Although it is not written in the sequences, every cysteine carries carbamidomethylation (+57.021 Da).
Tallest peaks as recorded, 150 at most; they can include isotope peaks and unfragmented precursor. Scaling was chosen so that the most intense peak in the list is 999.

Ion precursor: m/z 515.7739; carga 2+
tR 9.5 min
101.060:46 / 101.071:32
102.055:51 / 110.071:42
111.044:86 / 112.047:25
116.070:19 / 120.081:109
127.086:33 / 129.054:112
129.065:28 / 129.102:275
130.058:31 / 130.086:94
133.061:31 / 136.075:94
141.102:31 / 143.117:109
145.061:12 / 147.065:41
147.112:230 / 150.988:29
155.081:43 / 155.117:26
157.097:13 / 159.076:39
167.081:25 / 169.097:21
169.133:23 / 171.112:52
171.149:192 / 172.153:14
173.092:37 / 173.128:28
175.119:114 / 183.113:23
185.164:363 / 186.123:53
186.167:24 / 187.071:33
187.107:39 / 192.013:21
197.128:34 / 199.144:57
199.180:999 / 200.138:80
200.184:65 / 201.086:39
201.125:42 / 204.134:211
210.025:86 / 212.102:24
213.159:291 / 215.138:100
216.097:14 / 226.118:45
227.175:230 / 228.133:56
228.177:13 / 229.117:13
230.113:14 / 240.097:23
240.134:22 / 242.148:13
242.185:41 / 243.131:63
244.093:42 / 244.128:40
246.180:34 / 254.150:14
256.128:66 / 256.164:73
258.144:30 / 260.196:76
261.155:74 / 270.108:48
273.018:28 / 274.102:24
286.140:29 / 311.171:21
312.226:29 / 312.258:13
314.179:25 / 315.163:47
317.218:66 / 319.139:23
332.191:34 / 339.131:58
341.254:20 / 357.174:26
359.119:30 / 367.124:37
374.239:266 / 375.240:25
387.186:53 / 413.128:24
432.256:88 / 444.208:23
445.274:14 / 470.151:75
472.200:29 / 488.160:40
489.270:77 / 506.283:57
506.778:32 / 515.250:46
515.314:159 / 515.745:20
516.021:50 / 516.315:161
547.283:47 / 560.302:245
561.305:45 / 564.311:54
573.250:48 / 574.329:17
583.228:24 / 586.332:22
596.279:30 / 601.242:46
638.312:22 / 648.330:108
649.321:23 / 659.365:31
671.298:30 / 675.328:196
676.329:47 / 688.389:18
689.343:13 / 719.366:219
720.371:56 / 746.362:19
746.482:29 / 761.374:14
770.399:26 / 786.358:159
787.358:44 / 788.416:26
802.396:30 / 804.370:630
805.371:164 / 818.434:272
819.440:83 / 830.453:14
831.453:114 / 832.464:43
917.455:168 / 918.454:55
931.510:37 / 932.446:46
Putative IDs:
#1 IIEDADGLGK - 0.99
Theoretical neutral mass: 1029.5342 Da; Error: -1.0 ppm; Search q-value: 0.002; Residues whose order the peaks leave open: none
Fragment matches: imm E = 102.055 | y1-18 = 129.102 | y1-17 = 130.086 | y1 = 147.112 | y2-18 = 186.123 | y2-17 = 187.107 | a2 = 199.180 | a2+i = 200.184 | y2 = 204.134 | b2 = 227.175 | int. GLG = 228.133 | b2+i = 228.177 | int. ADG = 244.093 | int. DGL = 286.140 | y3 = 317.218 | int. ADGL = 357.174 | int. DADG = 359.119 | y4 = 374.239 | y4+i = 375.240 | y5 = 489.270 | y6 = 560.302 | y6+i = 561.305 | y7 = 675.328 | y7+i = 676.329 | y8-18 = 786.358 | y8-18+i = 787.358 | y8 = 804.370 | y8+i = 805.371 | y9 = 917.455 | y9+i = 918.454

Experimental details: Organisms in this study: Dictyostelium discoideum and Salmonella enterica subsp. enterica serovar Typhimurium str. 14028S. The study asks how the Salmonella Typhimurium effectors SopB and SifA remodel the Salmonella-containing vacuole in the amoeba Dictyostelium discoideum. Fractions enriched in the vacuoles were isolated from amoebae infected with wild-type, sopB or sifA bacteria and analysed by gel-fractionated shotgun proteomics. Experimental condition: fraction: gel slice 5. Proteins were proteolysed with trypsin. The measurements used Q Exactive as the mass spectrometer and HCD for fragmentation.